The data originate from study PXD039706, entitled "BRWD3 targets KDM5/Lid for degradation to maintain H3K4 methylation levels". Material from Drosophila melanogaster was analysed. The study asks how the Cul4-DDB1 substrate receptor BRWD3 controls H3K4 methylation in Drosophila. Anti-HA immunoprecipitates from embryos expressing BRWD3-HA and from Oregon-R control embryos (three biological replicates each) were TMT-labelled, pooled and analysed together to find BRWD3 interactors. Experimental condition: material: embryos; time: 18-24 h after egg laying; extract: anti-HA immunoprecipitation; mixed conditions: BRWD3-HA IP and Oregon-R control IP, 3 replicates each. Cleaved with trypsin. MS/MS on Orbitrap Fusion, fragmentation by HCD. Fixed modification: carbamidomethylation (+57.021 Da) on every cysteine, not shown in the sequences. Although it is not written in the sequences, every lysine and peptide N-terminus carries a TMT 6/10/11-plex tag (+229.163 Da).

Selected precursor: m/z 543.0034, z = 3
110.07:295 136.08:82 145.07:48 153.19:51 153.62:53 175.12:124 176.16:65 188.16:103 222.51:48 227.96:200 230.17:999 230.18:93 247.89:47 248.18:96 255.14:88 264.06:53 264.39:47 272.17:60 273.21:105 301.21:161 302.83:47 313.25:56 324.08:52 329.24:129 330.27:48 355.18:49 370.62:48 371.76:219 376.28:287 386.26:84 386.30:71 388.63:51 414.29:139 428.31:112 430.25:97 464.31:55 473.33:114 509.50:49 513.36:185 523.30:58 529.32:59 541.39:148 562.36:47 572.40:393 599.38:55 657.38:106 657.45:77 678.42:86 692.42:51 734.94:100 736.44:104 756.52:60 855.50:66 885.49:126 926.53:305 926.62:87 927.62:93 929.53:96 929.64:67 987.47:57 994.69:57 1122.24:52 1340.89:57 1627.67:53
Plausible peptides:
- AEVQLDIKPR	high
Mods: only the fixed ones
Calculated monoisotopic mass: 1625.9870 Da
Share of listed intensity explained: 32%
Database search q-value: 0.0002
Measured neutral mass: 1625.988 Da
Order taken from the database: L5-D6, I7-K8
Interpreted peaks:
175.12: y1
230.17: whole tag
255.14: y2-NH3
272.17: y2
273.21: a1
301.21: b1
371.76: y4 2+
430.25: b2
529.32: b3
599.38: y8 2+
657.38: b4
678.42: b8 2+
885.49: b6